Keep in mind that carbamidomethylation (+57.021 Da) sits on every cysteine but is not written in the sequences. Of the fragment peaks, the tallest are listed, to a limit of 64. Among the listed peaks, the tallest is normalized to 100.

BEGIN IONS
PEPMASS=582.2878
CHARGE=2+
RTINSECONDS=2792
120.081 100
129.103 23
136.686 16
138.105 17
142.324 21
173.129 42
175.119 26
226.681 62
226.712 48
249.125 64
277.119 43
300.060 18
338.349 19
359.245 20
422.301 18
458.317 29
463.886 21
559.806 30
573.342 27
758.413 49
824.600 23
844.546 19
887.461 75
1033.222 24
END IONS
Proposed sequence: FEEGQDVLAR
Estimated confidence: secure, 99%
Modifications: none; Matched intensity: 52%; Bond coverage: 6 of 9; Protein: Metal-response element-binding transcription factor 2 (MTF2, Q9Y483); Protein positions: 46-55; Organism: Homo sapiens; Observed mass: 1162.561 Da; Residues whose order the peaks leave open: F1-E2, G4-Q5, L8-A9
Fragment ions: 120.081: immonium F, 175.119: y_1, 249.125: a_2, 277.119: b_2, 359.245: y_3, 458.317: y_4, 573.342: y_5, 758.413: y_7, 887.461: y_8

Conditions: Taxon: Homo sapiens. Conditions of this sample: strain: HEK293T; material: nuclear extract; extract: pull-down with biotinylated G4-containing core promoter DNA; treatment: TMPyP4; dose: 20 µM. Enzymatic digestion was performed using trypsin. The spectra come from Orbitrap Exploris 480, and fragmentation was by HCD.